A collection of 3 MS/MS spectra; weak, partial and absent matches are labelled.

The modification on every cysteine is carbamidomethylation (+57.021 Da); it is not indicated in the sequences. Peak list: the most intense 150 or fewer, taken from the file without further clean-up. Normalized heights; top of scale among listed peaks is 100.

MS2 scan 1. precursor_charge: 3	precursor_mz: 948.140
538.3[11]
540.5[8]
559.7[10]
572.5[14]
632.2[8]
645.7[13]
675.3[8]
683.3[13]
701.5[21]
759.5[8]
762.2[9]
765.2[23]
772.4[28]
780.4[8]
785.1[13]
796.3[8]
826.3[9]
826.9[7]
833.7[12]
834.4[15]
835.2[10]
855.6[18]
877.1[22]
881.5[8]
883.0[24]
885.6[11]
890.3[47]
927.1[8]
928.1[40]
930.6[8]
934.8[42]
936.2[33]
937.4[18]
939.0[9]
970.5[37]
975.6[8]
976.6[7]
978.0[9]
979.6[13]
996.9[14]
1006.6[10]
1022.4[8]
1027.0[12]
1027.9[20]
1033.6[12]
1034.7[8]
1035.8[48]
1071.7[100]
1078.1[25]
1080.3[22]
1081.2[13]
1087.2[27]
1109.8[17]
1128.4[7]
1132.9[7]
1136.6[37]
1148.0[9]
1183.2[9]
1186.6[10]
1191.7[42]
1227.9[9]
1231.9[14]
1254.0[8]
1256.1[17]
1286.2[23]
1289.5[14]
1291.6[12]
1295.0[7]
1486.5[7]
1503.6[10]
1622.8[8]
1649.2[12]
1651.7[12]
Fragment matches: 572.5 [y6]; 701.5 [y7 +E]; 772.4 [y8 +A]; 885.6 [y9 +L]; 1231.9 [y13]; 1651.7 [y17]; 826.9 [y17++]; 883.0 [y18++ +L]; 996.9 [y21++ +GVA]; 1191.7 [b15]; 1035.8 [b24++]; 1071.7 [b25++ +A]; 1256.1 [b29++]; 762.2 [b18-H2O++]; 930.6 [b23-H3PO4++]; 970.5 [b23-H2O++]; 1087.2 [b26-H3PO4++]; 979.6 [b23++ or a13]
Leading candidate: AGLPGGGIGGNGVALPT(+79.97)AASTSALAEPAAGTR
Match probability: 40%
Lower-ranked matches: AGLPGGGIGGNGVALPTAAS(+79.97)TSALAEPAAGTR 30%; AGLPGGGIGGNGVALPTAASTS(+79.97)ALAEPAAGTR 10%; AGLPGGGIGGNGVALPTAAST(+79.97)SALAEPAAGTR 10%
Too few site-determining ions to place the modification firmly.

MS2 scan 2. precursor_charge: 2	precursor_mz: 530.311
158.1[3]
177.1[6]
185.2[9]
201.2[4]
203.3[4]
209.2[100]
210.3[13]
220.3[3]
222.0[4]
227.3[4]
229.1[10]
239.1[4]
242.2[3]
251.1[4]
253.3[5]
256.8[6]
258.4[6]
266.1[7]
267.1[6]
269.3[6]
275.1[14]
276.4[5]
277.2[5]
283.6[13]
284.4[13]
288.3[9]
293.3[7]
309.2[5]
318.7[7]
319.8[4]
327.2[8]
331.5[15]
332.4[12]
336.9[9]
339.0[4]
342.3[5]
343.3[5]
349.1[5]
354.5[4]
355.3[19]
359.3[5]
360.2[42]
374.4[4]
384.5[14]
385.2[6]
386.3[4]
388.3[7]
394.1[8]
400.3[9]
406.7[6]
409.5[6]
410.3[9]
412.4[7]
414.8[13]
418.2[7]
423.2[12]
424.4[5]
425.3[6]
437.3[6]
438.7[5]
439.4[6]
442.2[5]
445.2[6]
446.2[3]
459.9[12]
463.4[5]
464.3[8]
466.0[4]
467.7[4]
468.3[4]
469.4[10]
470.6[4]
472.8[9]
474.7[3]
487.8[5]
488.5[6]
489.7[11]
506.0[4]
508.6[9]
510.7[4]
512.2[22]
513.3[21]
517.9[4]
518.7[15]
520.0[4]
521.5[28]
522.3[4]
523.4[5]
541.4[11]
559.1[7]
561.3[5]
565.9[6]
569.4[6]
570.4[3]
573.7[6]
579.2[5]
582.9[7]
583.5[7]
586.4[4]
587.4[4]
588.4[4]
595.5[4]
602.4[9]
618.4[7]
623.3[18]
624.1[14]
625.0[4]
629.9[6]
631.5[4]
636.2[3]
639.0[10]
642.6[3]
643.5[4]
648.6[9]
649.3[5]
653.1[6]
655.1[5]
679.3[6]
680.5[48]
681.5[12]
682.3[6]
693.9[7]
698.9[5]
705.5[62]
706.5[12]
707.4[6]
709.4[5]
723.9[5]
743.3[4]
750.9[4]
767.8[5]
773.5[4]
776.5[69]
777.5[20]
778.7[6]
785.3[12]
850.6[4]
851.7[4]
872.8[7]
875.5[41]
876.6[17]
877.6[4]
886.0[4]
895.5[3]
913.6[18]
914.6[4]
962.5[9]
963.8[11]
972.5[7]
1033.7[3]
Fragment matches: 275.1 [y2 +QK]; 388.3 [y3 +L]; 648.6 [y5 +FL]; 705.5 [y6 +G]; 776.5 [y7 +A]; 875.5 [y8 +V]; 962.5 [y9 +S]; 185.2 [b2 +PS]; 284.4 [b3 +V]; 355.3 [b4 +A]; 412.4 [b5 +G]; 913.6 [b9]; 541.4 [b6-H2O]; 327.2 [a4]; 521.5 [prec-H2O++]; 706.5 [y6 isotope]; 777.5 [y7 isotope]; 876.6 [y8 isotope]; 914.6 [b9 isotope]
Leading candidate: PSVAGFLLQK
Match probability: 90%

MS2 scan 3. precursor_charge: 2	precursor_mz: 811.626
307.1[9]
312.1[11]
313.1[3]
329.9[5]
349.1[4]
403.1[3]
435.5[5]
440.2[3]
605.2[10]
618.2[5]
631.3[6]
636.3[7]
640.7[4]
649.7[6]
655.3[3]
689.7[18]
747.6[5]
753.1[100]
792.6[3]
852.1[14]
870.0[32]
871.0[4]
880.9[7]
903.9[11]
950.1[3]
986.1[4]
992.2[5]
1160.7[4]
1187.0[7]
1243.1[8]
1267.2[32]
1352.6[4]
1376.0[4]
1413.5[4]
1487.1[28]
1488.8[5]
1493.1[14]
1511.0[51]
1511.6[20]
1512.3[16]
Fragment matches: nothing assigned
Leading candidate: unassigned

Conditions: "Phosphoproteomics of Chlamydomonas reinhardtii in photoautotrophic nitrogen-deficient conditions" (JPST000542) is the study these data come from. Phosphopeptide-enriched digests of Chlamydomonas cells analysed by LC-MS/MS on an LTQ Orbitrap. The protease here was trypsin. The data come from LTQ Orbitrap. Fragment masses are of low resolution, good to about 0.5 m/z.